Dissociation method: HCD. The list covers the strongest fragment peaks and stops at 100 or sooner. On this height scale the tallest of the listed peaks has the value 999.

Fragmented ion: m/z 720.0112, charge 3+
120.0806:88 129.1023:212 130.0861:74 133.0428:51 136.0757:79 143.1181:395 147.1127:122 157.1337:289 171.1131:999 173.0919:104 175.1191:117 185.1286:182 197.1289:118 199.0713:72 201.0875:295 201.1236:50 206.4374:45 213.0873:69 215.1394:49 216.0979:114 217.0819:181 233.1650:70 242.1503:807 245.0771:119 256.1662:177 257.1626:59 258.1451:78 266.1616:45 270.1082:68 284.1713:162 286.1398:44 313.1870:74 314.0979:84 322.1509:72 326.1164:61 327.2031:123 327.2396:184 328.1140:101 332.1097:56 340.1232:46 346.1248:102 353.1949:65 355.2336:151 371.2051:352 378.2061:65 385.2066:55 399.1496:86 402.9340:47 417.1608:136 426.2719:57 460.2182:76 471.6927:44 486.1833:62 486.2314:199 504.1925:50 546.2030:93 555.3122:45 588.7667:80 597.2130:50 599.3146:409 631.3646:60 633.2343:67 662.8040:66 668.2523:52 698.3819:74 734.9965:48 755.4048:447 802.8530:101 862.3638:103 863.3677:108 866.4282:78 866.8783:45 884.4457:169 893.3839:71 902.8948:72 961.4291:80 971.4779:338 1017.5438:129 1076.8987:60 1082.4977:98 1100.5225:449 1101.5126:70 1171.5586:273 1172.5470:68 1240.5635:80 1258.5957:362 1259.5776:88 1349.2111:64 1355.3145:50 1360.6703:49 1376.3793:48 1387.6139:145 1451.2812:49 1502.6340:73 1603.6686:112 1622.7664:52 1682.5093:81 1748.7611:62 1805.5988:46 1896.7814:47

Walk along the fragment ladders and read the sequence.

Precursor at m/z 720.0112 and 3+, hence neutral mass 2157.012 Da.

With water plus a proton (19.018) as the starting point, the y ladder from the C-terminus reads:
y1 147.1127: +128.0949 = K
y2 284.1713: +137.0586 = H
y3 371.2051: +87.0338 = S
y4 486.2314: +115.0263 = D
y5 599.3146: +113.0832 = L/I
y6 698.3819: +99.0673 = V
y7 755.4048: +57.0229 = G
y8 884.4457: +129.0409 = E
y9 971.4779: +87.0322 = S
y10 1100.5225: +129.0446 = E
y11 1171.5586: +71.0361 = A
y12 1258.5957: +87.0371 = S
Difference between MH+ and the last y ion: 899.42 = a stretch that the mass alone does not identify

Starting from a proton (1.007), the b series reads from the N-terminus:
b2 171.1131: +170.1058 = possibly A + V, or G + L/I
b3 242.1503: +71.0372 = A
b4 355.2336: +113.0833 = L/I
b5 426.2719: +71.0383 = A
b6 555.3122: +129.0403 = E

Given the precursor mass, the b ion at 555.3122 and the y ion at 1258.5957 break bonds that are 345.12 apart: a stretch that the mass alone does not identify

Together the steps give {170.1058}ALAE{345.12}SAESEGVLDSHK, with each open stretch written as its mass. L is written for L/I.

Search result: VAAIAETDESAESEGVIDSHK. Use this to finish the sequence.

- VA: calculated 170.106, observed 170.1058
- TDE: calculated 345.117, observed 345.12
Whole peptide: calculated 2157.007 Da, measured 2157.012.

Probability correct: 0.99
Peaks accounted for: y1-H2O (129.10), y1-NH3 (130.09), a2 (143.12), y1 (147.11), internal AI-CO (157.13), b2 (171.11), internal AE-CO (173.09), internal AI (185.13), internal TD-H2O (199.07), internal AE (201.09), internal TD (217.08), b3 (242.15), internal DE (245.08), internal AAI (256.17), y2-H2O (266.16), y2 (284.17), internal EGV (286.14), internal DES-H2O (314.10), internal AAIA (327.20), a4 (327.24), internal ETD-H2O (328.11), internal DES (332.11), internal DSH (340.12), internal ETD (346.12), y3-H2O (353.19), b4 (355.23), y3 (371.21), y7^2 (378.21), internal AIAE (385.21), internal AETD (417.16), b5 (426.27), y4 (486.23), b6 (555.31), y5 (599.31), y6 (698.38), y7 (755.40), y8-H2O (866.43), y16^2 (866.88), y8 (884.45), y17-H2O^2 (893.38), y9 (971.48), y10 (1100.52), y11 (1171.56), y12 (1258.60)